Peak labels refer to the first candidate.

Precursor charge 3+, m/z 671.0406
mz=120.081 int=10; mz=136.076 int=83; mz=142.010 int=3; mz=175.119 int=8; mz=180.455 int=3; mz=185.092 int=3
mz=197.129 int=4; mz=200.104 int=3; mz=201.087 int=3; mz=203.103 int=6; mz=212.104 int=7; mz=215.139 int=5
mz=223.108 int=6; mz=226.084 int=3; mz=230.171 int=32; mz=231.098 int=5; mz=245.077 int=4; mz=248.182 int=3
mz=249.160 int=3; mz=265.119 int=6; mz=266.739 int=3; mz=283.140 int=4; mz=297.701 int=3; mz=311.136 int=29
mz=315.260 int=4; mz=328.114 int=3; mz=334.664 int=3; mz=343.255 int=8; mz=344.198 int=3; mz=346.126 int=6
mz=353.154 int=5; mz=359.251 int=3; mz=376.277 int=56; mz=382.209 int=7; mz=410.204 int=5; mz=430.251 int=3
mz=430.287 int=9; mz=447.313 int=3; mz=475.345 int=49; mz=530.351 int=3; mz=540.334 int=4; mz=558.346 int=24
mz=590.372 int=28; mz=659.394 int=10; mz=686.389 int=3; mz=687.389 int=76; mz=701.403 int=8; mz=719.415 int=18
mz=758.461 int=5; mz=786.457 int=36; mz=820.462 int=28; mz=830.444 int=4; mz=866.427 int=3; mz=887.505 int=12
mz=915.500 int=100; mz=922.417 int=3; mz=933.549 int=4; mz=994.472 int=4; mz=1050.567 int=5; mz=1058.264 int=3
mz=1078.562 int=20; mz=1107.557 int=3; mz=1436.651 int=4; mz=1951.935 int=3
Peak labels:
y(1): 376.277
y(2): 475.345
y(3): 590.372
y(4): 719.415
y(5): 820.462
y(6): 933.549
b(1): 343.255
b(2): 430.287
b(3): 558.346
b(4): 687.389
b(5): 786.457
b(6): 915.500
b(7): 1078.562
y(1)-NH3: 359.251
y(4)-H2O: 701.403
b(3)-H2O: 540.334
a(1): 315.260
a(3): 530.351
a(4): 659.394
a(5): 758.461
a(6): 887.505
a(7): 1050.567
int. LT-H2O: 197.129
int. TE-CO: 203.103
int. LT: 215.139
int. TE: 231.098
int. ED: 245.077
int. TED-H2O: 328.114
int. TED: 346.126
immonium Y: 136.076
intact tag: 230.171
Top candidate: (+229.16)-LSQEVEYLTEDVK(+229.16)
Confidence: firm
Molecular formula: C84[13C]8H149N17[15N]2O30 | Mass error: +3.6 ppm | Matched intensity: 81% | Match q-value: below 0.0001 | Protein match: Nucleoprotein TPR (Tpr, F6ZDS4) | Location: 208-220 | Precursor neutral mass: 2010.100 Da | Order not shown by the fragments: none

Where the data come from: In terms of species, the sample is from Mus musculus. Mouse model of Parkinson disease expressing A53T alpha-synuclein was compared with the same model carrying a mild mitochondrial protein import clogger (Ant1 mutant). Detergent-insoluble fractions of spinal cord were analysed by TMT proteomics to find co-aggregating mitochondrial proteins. The sample: material: spinal cord, Triton X-100 insoluble fraction; extract: 0.5% Triton X-100 insoluble fraction. Cleaved with trypsin. The mass spectrometer used for acquisition was Orbitrap Fusion Lumos.